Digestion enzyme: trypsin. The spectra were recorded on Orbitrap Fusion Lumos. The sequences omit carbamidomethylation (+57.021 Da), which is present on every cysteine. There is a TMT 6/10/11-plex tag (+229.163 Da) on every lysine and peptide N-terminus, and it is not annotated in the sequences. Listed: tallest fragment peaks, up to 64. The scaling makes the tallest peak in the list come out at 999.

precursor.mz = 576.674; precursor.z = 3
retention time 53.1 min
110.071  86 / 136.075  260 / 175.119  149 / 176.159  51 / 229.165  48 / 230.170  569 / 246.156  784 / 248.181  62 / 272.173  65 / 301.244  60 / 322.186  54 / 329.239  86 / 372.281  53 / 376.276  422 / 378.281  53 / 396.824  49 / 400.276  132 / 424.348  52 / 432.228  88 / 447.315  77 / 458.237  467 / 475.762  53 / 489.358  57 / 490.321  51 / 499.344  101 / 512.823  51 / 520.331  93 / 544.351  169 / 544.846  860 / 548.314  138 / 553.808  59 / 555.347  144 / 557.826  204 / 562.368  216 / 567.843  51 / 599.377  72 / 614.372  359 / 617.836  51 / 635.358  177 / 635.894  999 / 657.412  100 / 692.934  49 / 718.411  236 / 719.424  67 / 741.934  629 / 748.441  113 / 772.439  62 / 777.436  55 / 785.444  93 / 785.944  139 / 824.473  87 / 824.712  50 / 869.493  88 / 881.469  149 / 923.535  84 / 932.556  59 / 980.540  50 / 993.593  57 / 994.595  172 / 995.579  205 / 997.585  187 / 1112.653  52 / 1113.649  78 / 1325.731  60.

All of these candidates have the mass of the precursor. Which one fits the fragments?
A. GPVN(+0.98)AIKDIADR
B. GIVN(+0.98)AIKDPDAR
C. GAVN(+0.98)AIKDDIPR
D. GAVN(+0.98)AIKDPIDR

(B)

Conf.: 98%
Ion assignments: y1 (175.12) | tag ion (230.17) | y2 (246.16) | a2 (372.28) | b2 (400.28) | y4 (458.24) | b3 (499.34) | y8++ (557.83) | b4 (614.37) | b8++ (635.89) | internal N(+0.98)AIK (657.41) | b10++ (741.93)